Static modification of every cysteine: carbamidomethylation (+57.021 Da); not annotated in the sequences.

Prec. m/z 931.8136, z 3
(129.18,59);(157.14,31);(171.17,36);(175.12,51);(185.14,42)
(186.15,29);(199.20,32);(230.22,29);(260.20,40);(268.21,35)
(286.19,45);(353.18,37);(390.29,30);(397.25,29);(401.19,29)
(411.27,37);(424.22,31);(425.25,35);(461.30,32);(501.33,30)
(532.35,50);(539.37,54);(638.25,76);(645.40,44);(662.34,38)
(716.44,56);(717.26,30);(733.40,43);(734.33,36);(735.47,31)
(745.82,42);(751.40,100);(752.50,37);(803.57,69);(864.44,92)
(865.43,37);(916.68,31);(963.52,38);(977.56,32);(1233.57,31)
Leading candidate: SQHADVLIVNGGLGPTSDDLSALAAATAK selected as M+1 - high
Modifications: none
Calculated mass: 2791.4352 Da
Intensity explained: 58%
Precursor neutral mass: 2792.419 Da (M+1 peak)
Order not fixed by the main ion series: S1-H3, D5-V6, N10-T16, S17-D19, A26-K29
What each peak is:
390.29: y4
461.30: y5
532.35: y6
645.40: y7
716.44: y8
803.57: y9
916.68: y10
1233.57: y13
353.18: b3
424.22: b4
638.25: b6
751.40: b7
864.44: b8
963.52: b9
129.18: y1-18
733.40: b7-18
539.37: b10^2 or b5
717.26: y8+i
752.50: b7+i
865.43: b8+i

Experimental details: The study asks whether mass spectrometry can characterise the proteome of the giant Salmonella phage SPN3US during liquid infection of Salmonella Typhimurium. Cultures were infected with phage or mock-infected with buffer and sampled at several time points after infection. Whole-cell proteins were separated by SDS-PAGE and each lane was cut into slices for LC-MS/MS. Recorded for this sample: organism: Salmonella enterica serovar Typhimurium; material: cells; medium: M9CA medium with glucose. Digestion was done with trypsin. Instrument: Orbitrap Fusion Lumos. The fragment scans are low resolution (about ±0.5 m/z).